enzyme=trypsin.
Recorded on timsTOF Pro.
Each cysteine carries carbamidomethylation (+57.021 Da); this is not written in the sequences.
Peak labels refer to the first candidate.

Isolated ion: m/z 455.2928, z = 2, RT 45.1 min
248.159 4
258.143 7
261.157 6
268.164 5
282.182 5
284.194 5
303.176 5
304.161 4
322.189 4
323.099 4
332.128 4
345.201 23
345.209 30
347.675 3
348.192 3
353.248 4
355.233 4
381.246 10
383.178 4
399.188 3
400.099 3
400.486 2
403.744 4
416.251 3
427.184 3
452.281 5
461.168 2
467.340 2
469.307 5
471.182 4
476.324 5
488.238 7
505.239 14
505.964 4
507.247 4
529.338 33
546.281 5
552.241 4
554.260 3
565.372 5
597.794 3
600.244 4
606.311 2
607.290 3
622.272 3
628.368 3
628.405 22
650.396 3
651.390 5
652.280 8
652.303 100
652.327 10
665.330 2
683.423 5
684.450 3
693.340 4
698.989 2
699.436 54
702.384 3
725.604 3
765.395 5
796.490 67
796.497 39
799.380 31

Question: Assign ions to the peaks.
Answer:
| m/z | ion |
|---|---|
| 248.159 | y2 |
| 345.209 | y3 |
| 416.251 | y4 |
| 529.338 | y5 |
| 628.405 | y6 |
| 699.436 | y7 |
| 796.490 | y8 |
| 282.182 | b3 |
| 381.246 | b4 |
| 565.372 | b6 |
| 476.324 | b5-H2O |
| 268.164 | int(PAV) |
| 355.233 | int(AVLA) |

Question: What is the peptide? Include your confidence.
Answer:
* LPAVLAPTK | very high